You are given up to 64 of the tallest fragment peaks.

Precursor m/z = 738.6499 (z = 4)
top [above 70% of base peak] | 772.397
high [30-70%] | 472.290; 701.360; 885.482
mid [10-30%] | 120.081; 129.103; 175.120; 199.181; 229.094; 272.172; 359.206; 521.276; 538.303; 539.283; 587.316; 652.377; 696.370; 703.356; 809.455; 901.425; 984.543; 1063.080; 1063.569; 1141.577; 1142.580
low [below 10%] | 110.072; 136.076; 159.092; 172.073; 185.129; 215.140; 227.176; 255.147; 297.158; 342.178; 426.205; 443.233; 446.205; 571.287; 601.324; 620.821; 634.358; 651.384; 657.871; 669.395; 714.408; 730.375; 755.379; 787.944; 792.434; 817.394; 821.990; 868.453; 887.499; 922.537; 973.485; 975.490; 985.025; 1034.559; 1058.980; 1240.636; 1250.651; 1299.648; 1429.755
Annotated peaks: {"y1": 175.120, "y2": 272.172, "y3": 359.206, "y4": 472.290, "y5": 587.316, "y6": 701.360, "y7": 772.397, "y8": 885.482, "y9": 984.543, "y13": 1429.755, "b2": 172.073, "b3": 229.094, "b4": 342.178, "b7": 669.395, "b26++": 1240.636, "y2-NH3": 255.147, "y7-NH3": 755.379, "y8-NH3": 868.453, "b5-NH3": 426.205, "b6-H2O": 538.303, "b6-NH3": 539.283, "b7-H2O": 651.384, "b9-H2O": 809.455, "b12-H2O": 1034.559, "LA internal": 185.129, "LL-CO internal": 199.181, "LT internal": 215.140, "LL internal": 227.176, "PSFN internal": 446.205, "immonium F": 120.081}
Top hit: GNGLTLLGTPAGVGDKAPSFNVLANDLSPR (confidence 99%)
Molecular formula: C129H211N37O42; Bond coverage: 14 of 29; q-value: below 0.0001; Source protein: Thiol peroxidase (tpX, Q72CQ5); Taxon: Nitratidesulfovibrio vulgaris

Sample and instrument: Species listed for the study: Nitratidesulfovibrio vulgaris str. Hildenborough and Methanococcus maripaludis S2. The peptides result from digestion with trypsin. Mass spectrometer: Orbitrap Exploris 480. Fragmentation method: HCD.